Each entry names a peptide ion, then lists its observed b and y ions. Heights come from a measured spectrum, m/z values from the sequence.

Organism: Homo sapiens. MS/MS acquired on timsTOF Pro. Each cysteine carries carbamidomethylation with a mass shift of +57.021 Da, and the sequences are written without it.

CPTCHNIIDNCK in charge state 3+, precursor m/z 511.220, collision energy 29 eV
307.14[54] <y2>
328.62[100] <b5^2>
421.19[63] <y3>
519.17[64] <b4>
536.21[91] <y4>
556.24[66] <b9^2>
637.78[57] <y10^2>
649.30[27] <y5>
656.23[38] <b5>
686.31[57] <y11^2>
762.38[28] <y6>
770.27[57] <b6>
1013.48[41] <y8>

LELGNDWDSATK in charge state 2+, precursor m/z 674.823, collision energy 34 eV
406.23[70] <y4>
521.26[100] <y5>
527.28[33] <b5>
642.31[53] <b6>
707.34[54] <y6>
822.36[68] <y7>
936.41[64] <y8>
993.43[38] <y9>
1106.51[35] <y10>
1235.55[53] <y11>

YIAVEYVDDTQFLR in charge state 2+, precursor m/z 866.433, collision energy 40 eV
348.19[55] <b3>
447.26[64] <b4>
563.33[100] <y4>
576.30[63] <b5>
664.38[54] <y5>
739.37[20] <b6>
779.40[52] <y6>
838.43[54] <b7>
894.43[54] <y7>
993.50[37] <y8>
1156.56[16] <y9>
1169.54[15] <b10>
1285.61[56] <y10>
1384.67[6] <y11>
1455.71[50] <y12>

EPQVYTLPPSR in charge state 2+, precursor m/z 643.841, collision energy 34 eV
262.15[4] <y2>
355.16[6] <b3>
359.20[8] <y3>
454.23[5] <b4>
456.26[17] <y4>
569.34[23] <y5>
617.29[10] <b5>
670.39[48] <y6>
718.34[5] <b6>
831.42[4] <b7>
833.45[100] <y7>
928.48[5] <b8>
932.52[15] <y8>
1060.58[18] <y9>
1157.63[5] <y10>

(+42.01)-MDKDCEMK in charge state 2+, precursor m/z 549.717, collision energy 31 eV
278.15[31] <y2>
532.21[42] <b4>
567.23[37] <y4>
682.25[100] <y5>
692.24[34] <b5>
810.35[45] <y6>
821.28[20] <b6>
925.38[69] <y7>
952.32[21] <b7>

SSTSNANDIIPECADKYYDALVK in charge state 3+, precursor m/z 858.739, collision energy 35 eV
477.19[59] <b5>
548.23[43] <b6>
777.30[64] <b8>
786.37[75] <y13^2>
842.92[45] <y14^2>
852.38[76] <b16^2>
871.46[100] <y7>
899.46[40] <y15^2>
956.97[46] <y16^2>
1003.47[66] <b10>
1013.99[52] <y17^2>
1106.53[65] <y19^2>